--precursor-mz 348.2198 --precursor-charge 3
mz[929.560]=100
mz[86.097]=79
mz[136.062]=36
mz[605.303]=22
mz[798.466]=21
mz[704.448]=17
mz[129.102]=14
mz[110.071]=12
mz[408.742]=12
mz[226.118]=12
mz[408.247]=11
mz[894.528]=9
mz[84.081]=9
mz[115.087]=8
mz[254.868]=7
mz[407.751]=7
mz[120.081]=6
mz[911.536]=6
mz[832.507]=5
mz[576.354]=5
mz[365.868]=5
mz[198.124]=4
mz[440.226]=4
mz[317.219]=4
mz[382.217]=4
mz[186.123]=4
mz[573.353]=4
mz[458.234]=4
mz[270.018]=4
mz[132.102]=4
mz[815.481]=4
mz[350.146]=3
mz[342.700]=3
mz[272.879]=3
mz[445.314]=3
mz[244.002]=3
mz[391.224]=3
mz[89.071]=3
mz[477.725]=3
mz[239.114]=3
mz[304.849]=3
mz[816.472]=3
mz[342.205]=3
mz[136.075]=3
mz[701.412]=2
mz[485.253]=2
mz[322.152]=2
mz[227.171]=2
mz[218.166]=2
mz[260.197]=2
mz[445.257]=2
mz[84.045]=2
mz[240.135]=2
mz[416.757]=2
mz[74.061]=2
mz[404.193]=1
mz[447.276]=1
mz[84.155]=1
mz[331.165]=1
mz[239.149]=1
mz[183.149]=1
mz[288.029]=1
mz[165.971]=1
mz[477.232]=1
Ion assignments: 132.102 y_1 +L, 260.197 y_2 +K, 317.219 y_3 +G, 445.314 y_4 +K, 576.354 y_5 +M, 704.448 y_6 +K, 832.507 y_7 +Q, 416.757 y_7^2, 929.560 y_8 +P, 815.481 y_7-NH3, 408.247 y_7-NH3^2, 894.528 b_8-NH3, 447.276 b_8-H2O^2, 183.149 a_2, 186.123 internal KG, 198.124 internal PQ-CO, 226.118 internal PQ, 445.257 internal KMKG, 485.253 internal PQKM, 84.045 Imm-Q-NH3, 84.081 Imm-K-NH3, 86.097 Imm-L/I
Hits:
1. LPQKMKGKL, 99%
Modified residues: none | Molecular formula: C47H87N13O11S | Calculated monoisotopic mass: 1041.6369 Da | Mass error: +0.7 ppm | Share of listed intensity explained: 55% | Cleavages seen: 8 of 8 | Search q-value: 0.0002 | Protein match: Helicase-like transcription factor (HLTF, Q14527) | Location: 408-416 | Neutral mass: 1041.638 Da | Order not shown by the fragments: none

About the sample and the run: Biological source: Homo sapiens. The sample: extract: MHC class I immunoprecipitated peptides. The workflow contained no protease digestion step. These spectra were measured on orbitrap.